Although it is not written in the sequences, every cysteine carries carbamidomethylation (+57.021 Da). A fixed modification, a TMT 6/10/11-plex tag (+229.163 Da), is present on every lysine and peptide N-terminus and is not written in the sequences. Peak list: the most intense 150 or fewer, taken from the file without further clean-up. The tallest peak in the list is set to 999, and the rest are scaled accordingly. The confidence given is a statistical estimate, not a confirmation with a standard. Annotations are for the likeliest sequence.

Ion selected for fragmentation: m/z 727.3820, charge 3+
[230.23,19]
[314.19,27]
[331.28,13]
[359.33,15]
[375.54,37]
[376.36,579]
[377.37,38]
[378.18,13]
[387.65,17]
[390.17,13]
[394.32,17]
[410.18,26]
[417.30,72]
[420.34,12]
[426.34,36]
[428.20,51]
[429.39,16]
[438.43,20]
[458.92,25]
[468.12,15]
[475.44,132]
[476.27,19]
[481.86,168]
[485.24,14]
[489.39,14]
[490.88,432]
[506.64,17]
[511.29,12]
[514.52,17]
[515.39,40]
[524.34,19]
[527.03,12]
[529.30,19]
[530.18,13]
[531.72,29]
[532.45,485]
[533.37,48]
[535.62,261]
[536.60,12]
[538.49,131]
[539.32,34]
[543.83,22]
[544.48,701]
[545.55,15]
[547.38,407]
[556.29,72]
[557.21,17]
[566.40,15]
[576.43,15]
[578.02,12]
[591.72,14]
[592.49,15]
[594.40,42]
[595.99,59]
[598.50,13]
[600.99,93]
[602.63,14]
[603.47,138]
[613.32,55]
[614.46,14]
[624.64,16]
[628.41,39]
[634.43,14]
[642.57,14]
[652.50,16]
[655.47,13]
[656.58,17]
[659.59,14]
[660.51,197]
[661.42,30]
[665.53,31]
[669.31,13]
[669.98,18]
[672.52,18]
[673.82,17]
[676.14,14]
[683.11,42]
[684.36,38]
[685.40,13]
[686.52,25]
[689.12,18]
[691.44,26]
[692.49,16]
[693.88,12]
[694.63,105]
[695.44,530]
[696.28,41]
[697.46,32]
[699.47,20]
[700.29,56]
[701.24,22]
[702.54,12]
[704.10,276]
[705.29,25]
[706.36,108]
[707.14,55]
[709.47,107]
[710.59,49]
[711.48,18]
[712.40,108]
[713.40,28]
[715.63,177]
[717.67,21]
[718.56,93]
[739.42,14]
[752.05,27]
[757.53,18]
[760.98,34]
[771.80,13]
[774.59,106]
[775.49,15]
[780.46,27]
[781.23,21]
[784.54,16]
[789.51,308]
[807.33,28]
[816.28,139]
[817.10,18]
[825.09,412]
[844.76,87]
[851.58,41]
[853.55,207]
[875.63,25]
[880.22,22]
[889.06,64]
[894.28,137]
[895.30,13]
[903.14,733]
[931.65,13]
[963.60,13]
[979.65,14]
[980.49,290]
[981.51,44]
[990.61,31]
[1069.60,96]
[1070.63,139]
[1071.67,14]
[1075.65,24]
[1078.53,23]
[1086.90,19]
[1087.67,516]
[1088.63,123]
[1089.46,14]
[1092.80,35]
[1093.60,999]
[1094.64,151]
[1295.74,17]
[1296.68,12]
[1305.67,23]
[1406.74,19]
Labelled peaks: 376.36 y1 | 475.44 y2 | 532.45 y3 | 603.47 y4 | 660.51 y5 | 774.59 y6 | 875.63 y7 | 438.43 y7++ | 990.61 y8 | 1087.67 y9 | 544.48 y9++ | 600.99 y10++ | 665.53 y11++ | 851.58 b6 | 980.49 b7 | 490.88 b7++ | 1093.60 b8 | 547.38 b8++ | 595.99 b9++ | 1305.67 b10 | 704.10 b11++ | 760.98 b12++ | 825.09 b14++ | 853.55 b15++ | 903.14 b16++ | 515.39 y3-NH3 | 1070.63 y9-NH3 | 686.52 b5-H2O | 1075.65 b8-H2O | 538.49 b8-H2O++ | 894.28 b16-H2O++ | 789.51 y13++ or b13++ | 377.37 y1 iso1 | 476.27 y2 iso1 | 533.37 y3 iso1 | 661.42 y5 iso1 | 775.49 y6 iso1 | 981.51 b7 iso1 | 1071.67 y9-NH3 iso1 | 1088.63 y9 iso1 | 1094.64 b8 iso1
Suggested sequence: ASTNTM(+15.99)ELPDTNGAGVK (0.99)
Modified residues: oxidation on M6
Molecular formula: C85[13C]8H156N22[15N]2O33S
Calculated mass: 2179.1196 Da
Explained intensity: 66%
Backbone bonds with an ion: 11 of 16
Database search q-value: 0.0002
Protein: Leucine zipper protein 1 (LUZP1, Q86V48)
Location: 723-739
Measured neutral mass: 2179.124 Da
Residues whose order the peaks leave open: A1-M6

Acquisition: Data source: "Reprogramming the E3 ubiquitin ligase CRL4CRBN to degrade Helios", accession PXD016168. The material is from Homo sapiens. Conditions of this sample: run type: fraction series; strain: Jurkat; material: cells; health: T-cell acute lymphoblastic leukemia cell line; time: 4 hours; tmt channels: vehicle (DMSO) x3, ALV1 1 µM, ALV2 1 µM; fraction: 23. Proteins were digested with trypsin. Setup: Orbitrap Fusion Lumos, CID. Fragment m/z values are accurate only to about 0.5.